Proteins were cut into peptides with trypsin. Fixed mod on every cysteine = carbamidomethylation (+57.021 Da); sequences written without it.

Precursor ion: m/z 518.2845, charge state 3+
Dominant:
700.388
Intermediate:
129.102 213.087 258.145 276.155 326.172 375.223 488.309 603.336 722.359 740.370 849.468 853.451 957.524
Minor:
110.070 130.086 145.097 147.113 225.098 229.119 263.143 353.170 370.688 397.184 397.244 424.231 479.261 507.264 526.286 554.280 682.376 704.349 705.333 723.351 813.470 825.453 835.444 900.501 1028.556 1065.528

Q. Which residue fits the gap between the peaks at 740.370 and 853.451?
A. The gap comes to 113.081. The residue that fits is leucine or isoleucine (L/I), residue mass 113.084.

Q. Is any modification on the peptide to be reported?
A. No.

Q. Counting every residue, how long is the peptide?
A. Length: 15 residues.

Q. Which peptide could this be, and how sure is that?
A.
1. KASHTAGSLPDLVEK, confident

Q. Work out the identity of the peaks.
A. 700.388 is y6, 326.172 is int. LPD, 722.359 is b8-18, 740.370 is b8, 957.524 is y9, 488.309 is y4, 213.087 is int. PD, 603.336 is y5, 853.451 is b9, 129.102 is y1-18, 276.155 is y2, 375.223 is y3, 258.145 is y2-18, 424.231 is b4, 554.280 is int. PDLVE, 147.113 is y1, 723.351 is b8-17, 1028.556 is y10, 479.261 is y9^2, 835.444 is b9-18, 130.086 is y1-17, 900.501 is y8, 813.470 is y7, 682.376 is y6-18, 225.098 is int. SH, 370.688 is b8^2, 1065.528 is b11, 110.070 is immonium H, 263.143 is b5^2, 507.264 is b5-18, 229.119 is int. DL, 825.453 is a9, 397.184 is int. ASHT